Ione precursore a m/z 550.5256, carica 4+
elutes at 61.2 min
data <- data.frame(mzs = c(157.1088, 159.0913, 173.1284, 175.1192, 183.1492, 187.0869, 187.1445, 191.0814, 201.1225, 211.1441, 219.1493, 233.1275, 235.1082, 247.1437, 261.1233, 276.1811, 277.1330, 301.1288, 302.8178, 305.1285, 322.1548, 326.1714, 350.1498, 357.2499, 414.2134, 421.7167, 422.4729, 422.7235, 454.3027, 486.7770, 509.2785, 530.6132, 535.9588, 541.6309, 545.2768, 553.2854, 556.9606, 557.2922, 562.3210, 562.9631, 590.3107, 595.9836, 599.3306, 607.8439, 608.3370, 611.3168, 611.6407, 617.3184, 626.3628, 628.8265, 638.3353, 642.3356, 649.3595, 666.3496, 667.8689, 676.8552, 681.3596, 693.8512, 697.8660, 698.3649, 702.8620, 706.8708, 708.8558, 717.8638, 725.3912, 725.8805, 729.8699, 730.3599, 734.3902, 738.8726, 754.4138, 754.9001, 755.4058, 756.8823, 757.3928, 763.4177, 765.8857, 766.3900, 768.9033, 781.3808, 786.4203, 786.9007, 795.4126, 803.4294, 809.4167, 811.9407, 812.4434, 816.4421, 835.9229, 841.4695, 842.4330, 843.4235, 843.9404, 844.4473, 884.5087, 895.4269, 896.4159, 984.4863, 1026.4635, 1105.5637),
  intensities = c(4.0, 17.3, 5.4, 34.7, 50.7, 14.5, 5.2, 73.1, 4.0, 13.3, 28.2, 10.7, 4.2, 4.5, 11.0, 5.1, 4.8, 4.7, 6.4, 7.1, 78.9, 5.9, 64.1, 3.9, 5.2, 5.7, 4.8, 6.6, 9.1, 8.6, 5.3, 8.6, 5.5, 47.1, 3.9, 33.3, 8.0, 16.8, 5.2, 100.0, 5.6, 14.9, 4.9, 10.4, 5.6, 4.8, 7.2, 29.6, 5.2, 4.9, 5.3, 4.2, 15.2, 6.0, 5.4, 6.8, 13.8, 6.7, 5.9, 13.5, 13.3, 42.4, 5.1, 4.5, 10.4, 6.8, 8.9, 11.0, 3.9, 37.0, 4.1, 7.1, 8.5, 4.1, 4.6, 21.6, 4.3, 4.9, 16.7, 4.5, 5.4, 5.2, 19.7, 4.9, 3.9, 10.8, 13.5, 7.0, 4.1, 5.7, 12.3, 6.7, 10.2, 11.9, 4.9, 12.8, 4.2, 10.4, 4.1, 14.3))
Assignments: 175.12 = y_1, 816.44 = y_7, 486.78 = y_8(2+), 607.84 = y_10(2+), 681.36 = y_11(2+), 738.87 = y_12(2+), 795.41 = y_13(2+), 530.61 = y_13(3+), 843.94 = y_14(2+), 562.96 = y_14(3+), 422.47 = y_14(4+), 617.32 = y_15(3+), 350.15 = b_2, 157.11 = y_1-H2O, 599.33 = y_10-NH3(2+), 649.36 = y_11-CH4SO(2+), 706.87 = y_12-CH4SO(2+), 729.87 = y_12-H2O(2+), 730.36 = y_12-NH3(2+), 763.42 = y_13-CH4SO(2+), 786.90 = y_13-NH3(2+), 811.94 = y_14-CH4SO(2+), 322.15 = a_2, 326.17 = int(PID), 642.34 = int(PPAGYR), 159.09 = imm(W), 422.72 = y_14(4+) isotope, 812.44 = y_14-CH4SO(2+) isotope, 844.45 = y_14(2+) isotope
Sequences that fit:
* YWYPIDM[Oxidation]LERPPAGYRR - almost certain, 99%
PTMs: oxidation on M7
Elemental formula: C102H147N27O26S
Precursor mass error: +0.1 ppm
Cleavages seen: 9 of 16
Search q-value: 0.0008
Protein match: HECT domain E3 ubiquitin protein ligase 4 (Hectd4, E9Q2E4)
Protein positions: 2823-2839
Protein's organism: Mus musculus

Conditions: Origin (species): Mus musculus. Sample details: strain: NRAS-mutated mouse melanoma cells; material: cultured melanoma cells; medium: HAM F-12 with 10% fetal bovine serum; extract: anti-ARAF immunoprecipitation, on-bead tryptic digest. The protease here was trypsin. Instrument = Q Exactive HF-X; fragmentation = HCD.